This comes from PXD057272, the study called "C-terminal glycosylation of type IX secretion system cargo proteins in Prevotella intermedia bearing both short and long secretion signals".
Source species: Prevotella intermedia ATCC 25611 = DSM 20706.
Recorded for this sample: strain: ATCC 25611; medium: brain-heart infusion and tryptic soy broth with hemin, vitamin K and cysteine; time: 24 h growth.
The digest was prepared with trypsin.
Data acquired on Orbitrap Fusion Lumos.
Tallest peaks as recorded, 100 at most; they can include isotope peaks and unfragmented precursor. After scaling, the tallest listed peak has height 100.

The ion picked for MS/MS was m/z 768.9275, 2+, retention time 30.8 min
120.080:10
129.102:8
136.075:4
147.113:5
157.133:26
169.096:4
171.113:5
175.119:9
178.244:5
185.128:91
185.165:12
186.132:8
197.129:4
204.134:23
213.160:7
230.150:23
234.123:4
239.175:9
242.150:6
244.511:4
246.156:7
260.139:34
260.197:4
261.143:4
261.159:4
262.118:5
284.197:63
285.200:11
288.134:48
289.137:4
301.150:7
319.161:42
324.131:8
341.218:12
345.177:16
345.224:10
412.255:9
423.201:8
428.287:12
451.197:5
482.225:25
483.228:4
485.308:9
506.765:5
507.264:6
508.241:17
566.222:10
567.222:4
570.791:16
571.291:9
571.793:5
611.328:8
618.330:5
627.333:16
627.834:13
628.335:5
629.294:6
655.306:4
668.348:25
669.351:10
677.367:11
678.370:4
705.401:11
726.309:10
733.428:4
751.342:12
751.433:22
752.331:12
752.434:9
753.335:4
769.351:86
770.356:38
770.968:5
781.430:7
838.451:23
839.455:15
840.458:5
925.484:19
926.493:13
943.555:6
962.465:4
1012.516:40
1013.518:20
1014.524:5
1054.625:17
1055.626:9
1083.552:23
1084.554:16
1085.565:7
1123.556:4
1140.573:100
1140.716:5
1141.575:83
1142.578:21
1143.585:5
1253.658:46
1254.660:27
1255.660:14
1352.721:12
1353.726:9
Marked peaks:
  175.119 y(1)
  246.156 y(2)
  345.224 y(3)
  611.328 y(5)
  668.348 y(6)
  781.430 y(7)
  838.451 y(8)
  925.484 y(9)
  1012.516 y(10)
  506.765 y(10) 2+
  1083.552 y(11)
  1140.573 y(12)
  570.791 y(12) 2+
  1253.658 y(13)
  627.333 y(13) 2+
  1352.721 y(14)
  185.128 b(2)
  284.197 b(3)
  1123.556 y(12)-NH3
  618.330 y(13)-H2O 2+
  157.133 a(2)
  171.113 internal IG
  185.165 internal IV-CO
  213.160 internal IV
  242.150 internal IGA
  324.131 internal GHE
  341.218 internal VIGA
  345.177 internal SSGI
  423.201 internal GHEV
  186.132 b(2) iso1
  285.200 b(3) iso1
  507.264 y(10) 2+ iso1
  571.291 y(12) 2+ iso1
  571.793 y(12) 2+ iso2
  627.834 y(13) 2+ iso1
  628.335 y(13) 2+ iso2
  669.351 y(6) iso1
  839.455 y(8) iso1
  840.458 y(8) iso2
  926.493 y(9) iso1
  1013.518 y(10) iso1
  1014.524 y(10) iso2
  1084.554 y(11) iso1
  1085.565 y(11) iso2
  1141.575 y(12) iso1
  1142.578 y(12) iso2
  1143.585 y(12) iso3
  1254.660 y(13) iso1
  1255.660 y(13) iso2
  1353.726 y(14) iso1
Putative peptide: AIVIGASSGIGHEVAR (prob. 0.99)
PTMs: none | Theoretical neutral mass: 1535.8420 Da | Share of listed intensity explained: 60% | Bond coverage: 13 of 15